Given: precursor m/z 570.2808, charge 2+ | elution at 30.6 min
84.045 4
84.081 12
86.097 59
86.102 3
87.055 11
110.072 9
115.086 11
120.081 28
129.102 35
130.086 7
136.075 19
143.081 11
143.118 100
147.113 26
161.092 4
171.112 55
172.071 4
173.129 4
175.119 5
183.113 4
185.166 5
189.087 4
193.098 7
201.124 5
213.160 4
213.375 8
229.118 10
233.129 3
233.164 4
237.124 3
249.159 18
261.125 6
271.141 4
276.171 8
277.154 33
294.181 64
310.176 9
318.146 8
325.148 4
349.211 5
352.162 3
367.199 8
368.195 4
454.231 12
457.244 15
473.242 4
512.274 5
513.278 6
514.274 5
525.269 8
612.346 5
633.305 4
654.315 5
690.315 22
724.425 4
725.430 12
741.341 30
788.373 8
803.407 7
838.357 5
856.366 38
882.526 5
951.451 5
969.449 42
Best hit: AVLDSEASGYK
P(correct): 99%
Modifications: none
Formula: C49H78N12O19
Matched intensity: 57%
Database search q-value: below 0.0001
Stretches of unproven order: A1-V2
Peak annotations: 147.113 y1, 310.176 y2, 367.199 y3, 454.231 y4, 525.269 y5, 654.315 y6, 741.341 y7, 856.366 y8, 969.449 y9, 171.112 b2, 129.102 y1-H2O, 130.086 y1-NH3, 838.357 y8-H2O, 951.451 y9-H2O, 143.118 a2, 185.166 internal VL-CO, 201.124 internal LD-CO, 213.160 internal VL, 229.118 internal LD, 84.045 immonium E-H2O, 84.081 immonium K-NH3, 86.097 immonium L/I, 136.075 immonium Y

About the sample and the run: The sample originates from Maribacter sp. MAR_2009_72. Sample conditions: strain: MAR_2009_72 (DSM 29384); material: cells; medium: HaHa_100V with 0.3 g/L casamino acids; treatment: galactose; dose: 2 g/L; time: harvest at OD600 0.25. The proteins were cleaved with trypsin. The spectra come from Q Exactive HF, and fragmentation was by HCD.